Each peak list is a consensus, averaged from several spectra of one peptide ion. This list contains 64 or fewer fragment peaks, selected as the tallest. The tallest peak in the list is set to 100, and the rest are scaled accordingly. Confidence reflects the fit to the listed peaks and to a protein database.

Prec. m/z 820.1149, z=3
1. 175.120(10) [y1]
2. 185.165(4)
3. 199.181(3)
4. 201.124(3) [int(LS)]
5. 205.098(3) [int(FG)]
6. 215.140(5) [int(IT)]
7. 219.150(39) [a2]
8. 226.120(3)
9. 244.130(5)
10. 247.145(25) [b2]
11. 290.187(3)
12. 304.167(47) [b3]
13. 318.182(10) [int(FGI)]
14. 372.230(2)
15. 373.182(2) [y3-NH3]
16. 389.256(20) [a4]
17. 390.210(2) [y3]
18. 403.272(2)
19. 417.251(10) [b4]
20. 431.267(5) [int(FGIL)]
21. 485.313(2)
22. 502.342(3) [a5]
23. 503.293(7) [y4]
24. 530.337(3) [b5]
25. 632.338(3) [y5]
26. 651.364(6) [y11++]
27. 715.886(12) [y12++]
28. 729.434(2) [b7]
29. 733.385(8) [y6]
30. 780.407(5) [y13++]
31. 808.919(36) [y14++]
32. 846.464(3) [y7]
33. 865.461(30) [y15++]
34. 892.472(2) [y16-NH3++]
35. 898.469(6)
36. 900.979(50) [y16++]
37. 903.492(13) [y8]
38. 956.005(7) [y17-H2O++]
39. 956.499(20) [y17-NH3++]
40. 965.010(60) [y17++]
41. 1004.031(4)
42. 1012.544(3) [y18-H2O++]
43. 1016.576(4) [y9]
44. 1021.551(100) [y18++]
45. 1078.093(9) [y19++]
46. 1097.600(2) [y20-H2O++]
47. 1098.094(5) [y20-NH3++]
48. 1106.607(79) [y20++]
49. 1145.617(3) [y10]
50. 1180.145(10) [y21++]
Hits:
1. VFGILQALGEEREIGITELSQR	99%
Theoretical neutral mass: 2457.3227 Da
Share of listed intensity explained: 95%
Taxon: Escherichia coli
Order not shown by the fragments: S20-Q21

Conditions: Biological source: Escherichia coli. Fragmentation was done with HCD.